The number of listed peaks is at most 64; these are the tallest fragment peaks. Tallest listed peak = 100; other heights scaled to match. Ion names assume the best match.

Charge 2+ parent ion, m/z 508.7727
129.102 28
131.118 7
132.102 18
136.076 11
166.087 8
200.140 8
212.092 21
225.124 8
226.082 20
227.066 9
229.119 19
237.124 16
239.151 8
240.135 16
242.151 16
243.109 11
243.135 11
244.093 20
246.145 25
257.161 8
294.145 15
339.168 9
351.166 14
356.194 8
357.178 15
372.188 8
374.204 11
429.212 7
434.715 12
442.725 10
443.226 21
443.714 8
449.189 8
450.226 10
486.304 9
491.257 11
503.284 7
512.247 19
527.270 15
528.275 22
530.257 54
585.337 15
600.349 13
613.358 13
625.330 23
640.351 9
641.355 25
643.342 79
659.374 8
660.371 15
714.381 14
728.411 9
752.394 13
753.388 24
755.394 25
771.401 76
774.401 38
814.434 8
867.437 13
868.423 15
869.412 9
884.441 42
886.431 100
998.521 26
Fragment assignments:
132.10	y1 +L
246.15	y2 +N
374.20	y3 +Q
257.16	b2 +KQ
372.19	b3 +D
429.21	b4 +G
530.26	b5 +T
643.34	b6 +I
771.40	b7 +Q
443.23	b8++ +N
229.12	y2-NH3
356.19	y3-H2O
357.18	y3-NH3
239.15	b2-H2O
240.14	b2-NH3
512.25	b5-H2O
625.33	b6-H2O
753.39	b7-H2O
867.44	b8-H2O
868.42	b8-NH3
434.72	b8-NH3++
Putative peptide: KQDGTIQNL (99%)
PTMs: none
Theoretical neutral mass: 1015.5298 Da
Mass error: +1.0 ppm
Backbone bonds with an ion: 7 of 8
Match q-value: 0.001
Protein match: Myomegalin (PDE4DIP, Q5VU43)
Position in protein: 278-286
Taxon: Homo sapiens
Neutral mass: 1015.531 Da

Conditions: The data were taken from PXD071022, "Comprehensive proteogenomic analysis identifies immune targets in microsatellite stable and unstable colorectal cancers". The sample was prepared from Homo sapiens. Digestion: none; peptides measured without protease treatment. These spectra were measured on Orbitrap Ascend.